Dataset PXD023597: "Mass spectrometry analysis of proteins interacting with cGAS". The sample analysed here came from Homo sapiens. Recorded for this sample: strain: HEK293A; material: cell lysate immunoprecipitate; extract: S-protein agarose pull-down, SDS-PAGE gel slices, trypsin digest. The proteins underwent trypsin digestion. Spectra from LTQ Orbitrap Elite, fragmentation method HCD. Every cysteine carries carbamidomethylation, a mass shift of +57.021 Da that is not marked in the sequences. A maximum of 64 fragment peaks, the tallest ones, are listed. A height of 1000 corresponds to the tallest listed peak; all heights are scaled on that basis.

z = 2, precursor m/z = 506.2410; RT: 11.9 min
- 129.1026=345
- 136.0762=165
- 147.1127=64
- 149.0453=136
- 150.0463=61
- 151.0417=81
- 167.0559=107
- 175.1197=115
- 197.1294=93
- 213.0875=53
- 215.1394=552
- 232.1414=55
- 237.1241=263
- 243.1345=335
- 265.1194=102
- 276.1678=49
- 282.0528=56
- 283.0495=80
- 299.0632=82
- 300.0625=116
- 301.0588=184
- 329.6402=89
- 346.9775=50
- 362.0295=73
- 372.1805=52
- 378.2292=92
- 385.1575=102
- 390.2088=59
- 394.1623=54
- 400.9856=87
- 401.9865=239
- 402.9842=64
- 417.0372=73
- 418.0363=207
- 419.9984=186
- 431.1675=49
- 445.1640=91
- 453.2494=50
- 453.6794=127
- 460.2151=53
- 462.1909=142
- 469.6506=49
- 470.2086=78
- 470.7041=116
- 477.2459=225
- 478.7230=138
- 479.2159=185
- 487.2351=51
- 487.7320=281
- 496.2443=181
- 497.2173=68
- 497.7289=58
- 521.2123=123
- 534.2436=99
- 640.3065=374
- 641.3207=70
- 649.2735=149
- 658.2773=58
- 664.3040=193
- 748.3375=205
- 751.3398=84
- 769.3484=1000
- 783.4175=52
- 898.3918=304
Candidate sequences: {"LEEYSNTR": "99%"}
Formula: C42H66N12O17
Theoretical neutral mass: 1010.4669 Da
Mass error: +0.6 ppm
Explained intensity: 37%
Backbone bonds with an ion: 7 of 7
Protein: Cyclic GMP-AMP synthase (CGAS, Q8N884)
Species: Homo sapiens
Order not fixed by the main ion series: none
Fragment annotation:
ion	m/z
imm Y	136.0762
y1	175.1197
a2	215.1394
b2	243.1345
y2	276.1678
b3	372.1805
y3	390.2088
y4-NH3	460.2151
y4	477.2459
precursor-NH3++	497.7289
y5	640.3065
y6-H2O	751.3398
y6	769.3484
y7	898.3918